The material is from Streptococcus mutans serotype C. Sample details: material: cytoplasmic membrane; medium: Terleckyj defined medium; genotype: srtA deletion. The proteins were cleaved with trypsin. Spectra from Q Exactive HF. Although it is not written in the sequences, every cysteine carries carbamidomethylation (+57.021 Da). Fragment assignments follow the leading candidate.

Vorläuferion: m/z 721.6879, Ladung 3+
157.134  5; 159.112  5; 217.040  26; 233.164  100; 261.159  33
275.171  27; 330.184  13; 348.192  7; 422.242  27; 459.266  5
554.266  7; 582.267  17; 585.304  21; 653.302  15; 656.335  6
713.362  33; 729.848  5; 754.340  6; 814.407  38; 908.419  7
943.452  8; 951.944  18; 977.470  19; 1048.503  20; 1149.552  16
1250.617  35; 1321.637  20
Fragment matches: 275.171: y3 +GAK, 422.242: y4 +F, 585.304: y5 +Y, 656.335: y6 +A, 713.362: y7 +G, 814.407: y8 +T, 977.470: y9 +Y, 1048.503: y10 +A, 1149.552: y11 +T, 1250.617: y12 +T, 1321.637: y13 +A, 729.848: y14^2+ +H, 908.419: y18^2+, 951.944: y19^2+ +S, 261.159: b2 +LF, 348.192: b3 +S, 943.452: y19-NH3^2+, 330.184: b3-H2O, 233.164: a2
Rank 1: LFSVNSGHATTAYTGAYFGAK
Certainty: 0.99
Next best: nothing close
Modifications: none; Molecular formula: C99H143N25O30; Mass error: -0.6 ppm; Share of listed intensity explained: 84%; Backbone bonds with an ion: 14 of 20; Protein: Mannitol-1-phosphate 5-dehydrogenase (mtlD, Q02418); Protein positions: 214-234; Protein's organism: Streptococcus mutans; Measured neutral mass: 2162.042 Da; Order taken from the database: L1-F2, V4-G7, G19-K21